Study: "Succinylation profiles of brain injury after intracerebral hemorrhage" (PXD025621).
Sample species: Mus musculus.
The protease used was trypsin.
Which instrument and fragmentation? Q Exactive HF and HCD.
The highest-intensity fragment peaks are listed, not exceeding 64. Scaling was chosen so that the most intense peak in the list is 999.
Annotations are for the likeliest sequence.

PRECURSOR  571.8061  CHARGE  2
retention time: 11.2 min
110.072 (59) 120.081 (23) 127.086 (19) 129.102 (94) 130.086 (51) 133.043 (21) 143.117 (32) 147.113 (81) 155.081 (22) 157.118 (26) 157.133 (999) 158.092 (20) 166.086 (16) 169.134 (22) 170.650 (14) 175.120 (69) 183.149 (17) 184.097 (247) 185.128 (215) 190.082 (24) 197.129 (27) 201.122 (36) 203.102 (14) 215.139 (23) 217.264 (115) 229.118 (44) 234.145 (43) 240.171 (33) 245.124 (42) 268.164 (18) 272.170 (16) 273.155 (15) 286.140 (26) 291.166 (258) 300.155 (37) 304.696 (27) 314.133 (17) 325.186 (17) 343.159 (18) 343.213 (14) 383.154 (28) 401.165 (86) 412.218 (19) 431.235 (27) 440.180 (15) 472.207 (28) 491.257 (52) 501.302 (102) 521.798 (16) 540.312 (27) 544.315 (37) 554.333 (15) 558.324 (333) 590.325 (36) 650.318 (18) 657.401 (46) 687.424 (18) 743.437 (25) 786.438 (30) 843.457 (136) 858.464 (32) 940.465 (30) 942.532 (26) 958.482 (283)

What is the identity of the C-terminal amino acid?
K, lysine.

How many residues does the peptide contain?
It has 11 residues.

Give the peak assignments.
127.086 [int(GP-CO)]; 129.102 [y1-H2O]; 130.086 [y1-NH3]; 147.113 [y1]; 155.081 [int(GP)]; 157.133 [a2]; 185.128 [b2]; 201.122 [int(ID-CO)]; 229.118 [int(ID)]; 234.145 [y2]; 268.164 [int(GPI)]; 273.155 [y3-H2O]; 286.140 [int(GK[+100.0160])]; 291.166 [y3]; 300.155 [b3]; 325.186 [int(GPIG)]; 343.159 [int(GK[+100.0160]G)]; 401.165 [int(DGK[+100.0160])]; 501.302 [y5]; 540.312 [y6-H2O]; 558.324 [y6]; 786.438 [y7]; 843.457 [y8]; 940.465 [y9-H2O]; 958.482 [y9]

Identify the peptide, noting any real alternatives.
1) AIDGK[+100.0160]GPIGSK, probability 90%